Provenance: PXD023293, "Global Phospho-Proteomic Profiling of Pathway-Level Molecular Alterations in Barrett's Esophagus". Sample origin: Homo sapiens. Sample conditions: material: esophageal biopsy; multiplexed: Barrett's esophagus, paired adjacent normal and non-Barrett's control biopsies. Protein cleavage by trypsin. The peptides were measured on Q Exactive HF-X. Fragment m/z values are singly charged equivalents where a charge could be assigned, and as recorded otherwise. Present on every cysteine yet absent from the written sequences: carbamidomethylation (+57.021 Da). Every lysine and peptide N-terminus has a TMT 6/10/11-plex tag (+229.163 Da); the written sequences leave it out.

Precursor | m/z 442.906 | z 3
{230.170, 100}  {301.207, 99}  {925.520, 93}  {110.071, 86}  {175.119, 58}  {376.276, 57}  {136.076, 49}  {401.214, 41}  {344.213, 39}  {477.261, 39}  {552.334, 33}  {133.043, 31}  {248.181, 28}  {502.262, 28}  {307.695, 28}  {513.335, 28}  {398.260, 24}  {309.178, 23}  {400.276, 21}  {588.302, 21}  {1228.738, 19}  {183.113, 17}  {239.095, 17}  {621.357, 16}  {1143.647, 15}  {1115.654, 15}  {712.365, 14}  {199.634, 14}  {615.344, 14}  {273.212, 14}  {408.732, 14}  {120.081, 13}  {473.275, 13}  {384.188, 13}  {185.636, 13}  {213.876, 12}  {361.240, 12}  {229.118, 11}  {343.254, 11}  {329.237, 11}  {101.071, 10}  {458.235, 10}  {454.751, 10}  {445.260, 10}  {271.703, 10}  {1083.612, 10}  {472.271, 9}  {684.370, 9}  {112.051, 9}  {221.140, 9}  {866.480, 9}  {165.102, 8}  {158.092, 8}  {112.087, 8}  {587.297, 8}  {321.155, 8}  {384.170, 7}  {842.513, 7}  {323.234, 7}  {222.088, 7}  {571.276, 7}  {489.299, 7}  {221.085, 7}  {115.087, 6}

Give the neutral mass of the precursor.
From (m/z − 1.00728) × 3 we get 1325.696 Da.

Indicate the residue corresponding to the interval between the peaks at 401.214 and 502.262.
For a gap of 101.048, the match is threonine (T), with residue mass 101.048.

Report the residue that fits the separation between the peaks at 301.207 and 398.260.
Observed difference: 97.053. Matching residue: proline (P). Residue mass: 97.053.

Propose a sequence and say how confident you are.
APPGCLTPER
Chance of being right: 99%

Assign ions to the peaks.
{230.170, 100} [cleaved tag]  {301.207, 99} [b1]  {925.520, 93} [?]  {110.071, 86} [?]  {175.119, 58} [y1]  {376.276, 57} [?]  {136.076, 49} [?]  {401.214, 41} [y3]  {344.213, 39} [?]  {477.261, 39} [?]  {552.334, 33} [b4]  {133.043, 31} [imm(C(cam))]  {248.181, 28} [?]  {502.262, 28} [y4]  {307.695, 28} [?]  {513.335, 28} [?]  {398.260, 24} [b2]  {309.178, 23} [?]  {400.276, 21} [?]  {588.302, 21} [?]  {1228.738, 19} [?]  {183.113, 17} [?]  {239.095, 17} [?]  {621.357, 16} [?]  {1143.647, 15} [?]  {1115.654, 15} [?]  {712.365, 14} [b5]  {199.634, 14} [?]  {615.344, 14} [y5]  {273.212, 14} [a1]  {408.732, 14} [?]  {120.081, 13} [?]  {473.275, 13} [?]  {384.188, 13} [y3-NH3]  {185.636, 13} [?]  {213.876, 12} [?]  {361.240, 12} [?]  {229.118, 11} [?]  {343.254, 11} [?]  {329.237, 11} [?]  {101.071, 10} [?]  {458.235, 10} [?]  {454.751, 10} [?]  {445.260, 10} [?]  {271.703, 10} [?]  {1083.612, 10} [?]  {472.271, 9} [?]  {684.370, 9} [a5]  {112.051, 9} [?]  {221.140, 9} [?]  {866.480, 9} [?]  {165.102, 8} [?]  {158.092, 8} [y1-NH3]  {112.087, 8} [imm(R-NH3)]  {587.297, 8} [?]  {321.155, 8} [?]  {384.170, 7} [?]  {842.513, 7} [?]  {323.234, 7} [?]  {222.088, 7} [?]  {571.276, 7} [?]  {489.299, 7} [?]  {221.085, 7} [?]  {115.087, 6} [?]

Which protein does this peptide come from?
D-glutamate cyclase, mitochondrial (DGLUCY, Q7Z3D6), residues 261 to 270.

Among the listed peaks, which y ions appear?
y1, y3, y4 and y5.

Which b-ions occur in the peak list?
b1, b2, b4 and b5.